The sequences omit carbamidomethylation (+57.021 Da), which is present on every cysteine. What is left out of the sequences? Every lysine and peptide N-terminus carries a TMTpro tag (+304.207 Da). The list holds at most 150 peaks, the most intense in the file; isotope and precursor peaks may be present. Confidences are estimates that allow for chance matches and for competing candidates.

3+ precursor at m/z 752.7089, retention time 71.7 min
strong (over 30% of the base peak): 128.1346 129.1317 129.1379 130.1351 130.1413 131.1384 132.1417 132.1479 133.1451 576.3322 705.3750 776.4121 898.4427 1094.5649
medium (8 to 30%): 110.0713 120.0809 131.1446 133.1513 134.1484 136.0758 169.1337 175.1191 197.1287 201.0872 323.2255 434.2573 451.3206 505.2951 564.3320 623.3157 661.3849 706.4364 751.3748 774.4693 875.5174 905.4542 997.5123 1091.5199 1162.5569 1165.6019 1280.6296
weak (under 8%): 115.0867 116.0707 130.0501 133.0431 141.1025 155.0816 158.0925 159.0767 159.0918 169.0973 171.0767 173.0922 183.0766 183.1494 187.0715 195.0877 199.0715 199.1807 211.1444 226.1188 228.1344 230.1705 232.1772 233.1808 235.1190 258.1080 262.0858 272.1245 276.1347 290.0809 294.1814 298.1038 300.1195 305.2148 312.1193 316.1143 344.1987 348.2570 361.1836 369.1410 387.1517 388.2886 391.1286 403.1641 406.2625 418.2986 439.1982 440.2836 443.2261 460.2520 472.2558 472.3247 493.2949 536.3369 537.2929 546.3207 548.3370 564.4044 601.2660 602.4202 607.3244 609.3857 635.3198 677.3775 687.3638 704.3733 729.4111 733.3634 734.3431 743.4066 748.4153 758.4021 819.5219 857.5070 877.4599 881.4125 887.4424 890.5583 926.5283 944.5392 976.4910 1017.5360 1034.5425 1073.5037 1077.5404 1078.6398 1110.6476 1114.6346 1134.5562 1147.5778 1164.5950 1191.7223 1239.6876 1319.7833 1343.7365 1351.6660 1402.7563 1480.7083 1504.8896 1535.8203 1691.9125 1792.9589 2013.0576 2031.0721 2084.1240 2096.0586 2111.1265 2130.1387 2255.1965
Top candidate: EAAEAEADAPVFQYVGER
Conf.: 0.99
Also possible: none close
PTMs: only the fixed ones | Elemental formula: C93[13C]7H151N23[15N]2O34 | Mass error: +0.8 ppm | Backbone bonds with an ion: 15 of 17 | Protein: RCC1 like (Rcc1l, A0ABK0M5M7) | Position in protein: 34-51
Ion assignments: {"175.1191": "y1", "361.1836": "y3", "460.2520": "y4", "623.3157": "y5", "898.4427": "y7", "997.5123": "y8", "1094.5649": "y9", "1165.6019": "y10", "1280.6296": "y11", "1351.6660": "y12", "1480.7083": "y13", "434.2573": "b1", "505.2951": "b2", "576.3322": "b3", "705.3750": "b4", "776.4121": "b5", "905.4542": "b6", "976.4910": "b7", "1091.5199": "b8", "1162.5569": "b9", "158.0925": "y1-17", "443.2261": "y4-17", "733.3634": "y6-18", "734.3431": "y6-17", "881.4125": "y7-17", "1077.5404": "y9-17", "687.3638": "b4-18", "758.4021": "b5-18", "887.4424": "b6-18", "1073.5037": "b8-18", "406.2625": "a1", "548.3370": "a3", "677.3775": "a4", "748.4153": "a5", "877.4599": "a6", "1134.5562": "a9", "141.1025": "internal AP-28", "159.0767": "internal AD-28", "169.0973": "internal AP", "169.1337": "internal PV-28", "173.0922": "internal AE-28", "183.0766": "internal AE-18", "187.0715": "internal AD", "197.1287": "internal PV", "201.0872": "internal AE", "258.1080": "internal ADA", "272.1245": "internal AAE", "276.1347": "internal FQ", "298.1038": "internal EAD-18", "316.1143": "internal EAD", "344.1987": "internal PVF", "387.1517": "internal AEAD", "439.1982": "internal FQY", "472.2558": "internal PVFQ", "635.3198": "internal PVFQY", "120.0809": "immonium F", "136.0758": "immonium Y", "305.2148": "intact tag", "128.1346": "tag reporter", "129.1317": "tag reporter", "129.1379": "tag reporter", "130.1351": "tag reporter", "130.1413": "tag reporter", "131.1384": "tag reporter", "131.1446": "tag reporter", "132.1417": "tag reporter", "132.1479": "tag reporter", "133.1451": "tag reporter", "133.1513": "tag reporter", "134.1484": "tag reporter"}

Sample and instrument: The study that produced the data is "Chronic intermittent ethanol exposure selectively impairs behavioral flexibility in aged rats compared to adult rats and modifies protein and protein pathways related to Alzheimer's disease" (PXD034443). Sample species: Rattus norvegicus. The protein sample was treated with trypsin for digestion. Mass spectrometer used: Q Exactive HF.